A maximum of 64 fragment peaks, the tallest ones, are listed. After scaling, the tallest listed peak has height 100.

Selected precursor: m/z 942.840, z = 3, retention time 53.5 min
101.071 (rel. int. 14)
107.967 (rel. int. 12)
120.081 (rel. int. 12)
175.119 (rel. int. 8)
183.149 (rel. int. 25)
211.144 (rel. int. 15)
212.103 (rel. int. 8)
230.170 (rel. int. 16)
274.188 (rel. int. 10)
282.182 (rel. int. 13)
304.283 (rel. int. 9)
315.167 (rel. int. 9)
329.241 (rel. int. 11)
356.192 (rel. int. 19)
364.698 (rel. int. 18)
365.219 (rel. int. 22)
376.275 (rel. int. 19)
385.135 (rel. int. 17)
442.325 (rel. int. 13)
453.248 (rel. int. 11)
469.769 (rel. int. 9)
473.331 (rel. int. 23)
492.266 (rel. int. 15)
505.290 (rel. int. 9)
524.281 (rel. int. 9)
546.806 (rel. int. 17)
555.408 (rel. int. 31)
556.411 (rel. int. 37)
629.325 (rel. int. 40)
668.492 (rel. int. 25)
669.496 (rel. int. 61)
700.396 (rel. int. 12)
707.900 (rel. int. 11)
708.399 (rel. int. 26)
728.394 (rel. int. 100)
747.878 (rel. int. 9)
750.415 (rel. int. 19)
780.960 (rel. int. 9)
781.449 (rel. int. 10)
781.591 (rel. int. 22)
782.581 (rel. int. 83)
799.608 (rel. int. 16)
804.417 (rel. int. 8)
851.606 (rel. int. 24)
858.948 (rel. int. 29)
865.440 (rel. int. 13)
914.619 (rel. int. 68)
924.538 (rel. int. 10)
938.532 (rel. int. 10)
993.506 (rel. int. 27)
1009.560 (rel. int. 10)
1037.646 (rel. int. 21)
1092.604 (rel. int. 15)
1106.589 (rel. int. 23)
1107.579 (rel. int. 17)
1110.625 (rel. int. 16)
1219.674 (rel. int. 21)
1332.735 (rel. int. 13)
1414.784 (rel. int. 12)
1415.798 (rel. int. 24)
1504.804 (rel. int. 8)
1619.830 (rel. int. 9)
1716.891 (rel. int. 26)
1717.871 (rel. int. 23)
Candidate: [+229.1629]-FDHVPLATPN[+0.9840]GDILIQDLSFEVR [confident]
Elemental formula: C126[13C]4H201N30[15N]O39 | Calculated mass: 2825.4803 Da | Matched intensity: 44% | Backbone bonds with an ion: 16 of 22 | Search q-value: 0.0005 | From protein: ATP-binding cassette sub-family D member 3 (Abcd3, P16970) | Position in protein: 442-464 | Protein's organism: Rattus norvegicus | Neutral mass: 2825.498 Da | Residues whose order the peaks leave open: F1-D2, P5-L6, G11-D12, L18-E21
Explained peaks:
y(1): 175.119
y(2): 274.188
y(6): 750.415
y(7): 865.440
y(8): 993.506
y(9): 1106.589
y(10): 1219.674
y(11): 1332.735
y(13): 1504.804
y(14): 1619.830
y(15): 1716.891
y(15)^2: 858.948
b(2): 492.266
b(3): 629.325
b(3)^2: 315.167
b(4): 728.394
b(4)^2: 364.698
b(6): 938.532
b(6)^2: 469.769
b(7): 1009.560
b(7)^2: 505.290
b(8): 1110.625
b(12)^2: 747.878
b(13)^2: 804.417
b(8)-H2O: 1092.604
b(8)-H2O^2: 546.806
a(4): 700.396
int PLA: 282.182
int PN[+0.9840]GD: 385.135
imm Q: 101.071
imm F: 120.081
tag ion: 230.170

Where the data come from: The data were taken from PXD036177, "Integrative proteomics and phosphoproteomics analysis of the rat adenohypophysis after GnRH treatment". The origin of the sample is Rattus norvegicus. The sample: material: adenohypophysis; multiplexed conditions: negative control and GnRH (gonadorelin) treated. The enzyme used for digestion was trypsin. Acquired on Q Exactive HF with HCD.